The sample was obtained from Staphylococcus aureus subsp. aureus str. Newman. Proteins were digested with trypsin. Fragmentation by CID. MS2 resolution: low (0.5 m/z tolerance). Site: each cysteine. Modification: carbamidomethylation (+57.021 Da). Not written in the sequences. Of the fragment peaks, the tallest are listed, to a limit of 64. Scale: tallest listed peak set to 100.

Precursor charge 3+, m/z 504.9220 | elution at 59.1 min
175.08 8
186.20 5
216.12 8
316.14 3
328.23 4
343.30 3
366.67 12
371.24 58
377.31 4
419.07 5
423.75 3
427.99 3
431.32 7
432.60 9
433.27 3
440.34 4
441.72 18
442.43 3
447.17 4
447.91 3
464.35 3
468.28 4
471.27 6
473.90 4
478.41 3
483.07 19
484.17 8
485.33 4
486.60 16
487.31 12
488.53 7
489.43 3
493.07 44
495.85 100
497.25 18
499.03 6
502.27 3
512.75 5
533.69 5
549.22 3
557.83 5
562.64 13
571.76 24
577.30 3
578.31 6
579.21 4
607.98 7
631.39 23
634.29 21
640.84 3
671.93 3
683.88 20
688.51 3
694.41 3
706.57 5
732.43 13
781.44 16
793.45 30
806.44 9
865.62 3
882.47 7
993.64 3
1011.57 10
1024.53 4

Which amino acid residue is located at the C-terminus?
That is arginine (R).

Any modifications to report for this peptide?
Negative.

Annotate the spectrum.
y1: 175.08
y3 2+: 186.20
y6 2+: 366.67
y3: 371.24
y7 2+: 440.34
b7 2+: 441.72
b4: 471.27
b8-H2O 2+: 497.25
y4: 502.27
b9 2+: 571.76
y5: 631.39
b5: 634.29
y11-H2O 2+: 683.88
y6: 732.43
b6: 781.44
b7: 882.47
b8: 1011.57
y8-H2O: 1024.53

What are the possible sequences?
KNVEYFTEMPVR, probability 99%

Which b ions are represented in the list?
b4, b5, b6, b7, b8 and b9.

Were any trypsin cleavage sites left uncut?
1 altogether: after K1.

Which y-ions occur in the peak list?
y1, y3, y4, y5, y6 and y7.